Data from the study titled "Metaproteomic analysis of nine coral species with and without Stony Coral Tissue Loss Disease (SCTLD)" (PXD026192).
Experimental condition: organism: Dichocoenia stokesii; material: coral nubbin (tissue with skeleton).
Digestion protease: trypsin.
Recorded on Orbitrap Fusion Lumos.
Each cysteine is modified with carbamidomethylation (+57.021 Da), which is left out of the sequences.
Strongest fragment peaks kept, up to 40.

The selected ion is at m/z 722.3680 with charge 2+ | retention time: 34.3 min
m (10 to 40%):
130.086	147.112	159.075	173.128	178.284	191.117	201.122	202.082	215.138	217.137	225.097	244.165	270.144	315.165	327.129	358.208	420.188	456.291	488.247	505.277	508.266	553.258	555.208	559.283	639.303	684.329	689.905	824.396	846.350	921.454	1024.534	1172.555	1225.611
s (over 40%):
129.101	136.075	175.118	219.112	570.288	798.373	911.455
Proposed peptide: FASNIINNPDNPK
Confidence: 99%
Lower-ranked matches: n/a
PTMs: none | Precursor error: +4.2 ppm | Explained intensity: 63% | Cleavages seen: 9 of 12 | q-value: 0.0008 | Precursor neutral mass: 1442.721 Da | Order taken from the database: F1-A2, S3-N4, P9-D10
What each peak is:
147.112 → y1 +K
244.165 → y2 +P
358.208 → y3 +N
570.288 → y5 +PD
684.329 → y6 +N
798.373 → y7 +N
911.455 → y8 +I
1024.534 → y9 +I
1225.611 → y11 +SN
219.112 → b2 +FA
420.188 → b4 +SN
129.101 → y1-H2O
130.086 → y1-NH3
553.258 → y5-NH3
191.117 → a2
159.075 → internal AS
202.082 → internal SN
315.165 → internal SNI
327.129 → internal NPD